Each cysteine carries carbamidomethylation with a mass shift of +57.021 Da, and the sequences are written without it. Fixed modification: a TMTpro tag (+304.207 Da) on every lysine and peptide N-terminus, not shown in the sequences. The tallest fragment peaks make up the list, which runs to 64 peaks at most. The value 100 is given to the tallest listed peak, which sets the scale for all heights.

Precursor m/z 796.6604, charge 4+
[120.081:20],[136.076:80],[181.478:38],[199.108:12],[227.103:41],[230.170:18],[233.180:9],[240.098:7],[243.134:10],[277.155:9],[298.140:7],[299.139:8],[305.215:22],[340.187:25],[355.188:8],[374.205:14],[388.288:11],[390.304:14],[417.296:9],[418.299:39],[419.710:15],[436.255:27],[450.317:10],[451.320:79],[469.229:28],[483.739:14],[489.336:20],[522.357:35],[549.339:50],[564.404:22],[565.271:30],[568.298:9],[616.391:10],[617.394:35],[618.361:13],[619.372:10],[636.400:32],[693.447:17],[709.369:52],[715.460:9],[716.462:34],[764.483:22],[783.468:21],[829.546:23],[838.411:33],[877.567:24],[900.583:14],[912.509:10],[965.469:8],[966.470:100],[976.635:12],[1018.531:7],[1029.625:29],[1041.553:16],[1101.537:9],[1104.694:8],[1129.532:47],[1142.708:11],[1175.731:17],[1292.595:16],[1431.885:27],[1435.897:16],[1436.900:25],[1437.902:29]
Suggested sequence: MLCEQYYLVAPELEVEEFNAK (secure, 99%)
Calculated monoisotopic mass: 3182.6165 Da
Mass error: -1.3 ppm
Share of listed intensity explained: 54%
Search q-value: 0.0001
Stretches of unproven order: L8-V15
Explained peaks:
* 120.081 = F immonium
* 136.076 = Y immonium
* 199.108 = int(PE-CO)
* 227.103 = int(PE)
* 243.134 = int(EL)
* 277.155 = int(YL)
* 298.140 = int(APE)
* 305.215 = tag ion
* 340.187 = int(PEL)
* 436.255 = b1
* 451.320 = y1
* 469.229 = int(PELE)
* 522.357 = y2
* 549.339 = b2
* 568.298 = int(PELEV)
* 619.372 = y3-NH3
* 636.400 = y3
* 709.369 = b3
* 783.468 = y4
* 838.411 = b4
* 912.509 = y5
* 966.470 = b5
* 1041.553 = y6
* 1101.537 = a6
* 1129.532 = b6
* 1292.595 = b7

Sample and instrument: The study's record names Homo sapiens and Mus musculus. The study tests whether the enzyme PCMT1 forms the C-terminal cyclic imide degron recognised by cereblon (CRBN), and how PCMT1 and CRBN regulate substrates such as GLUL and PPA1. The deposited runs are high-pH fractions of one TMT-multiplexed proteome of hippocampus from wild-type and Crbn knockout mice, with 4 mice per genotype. The proteins had been digested by trypsin. Acquired on Orbitrap Eclipse with HCD.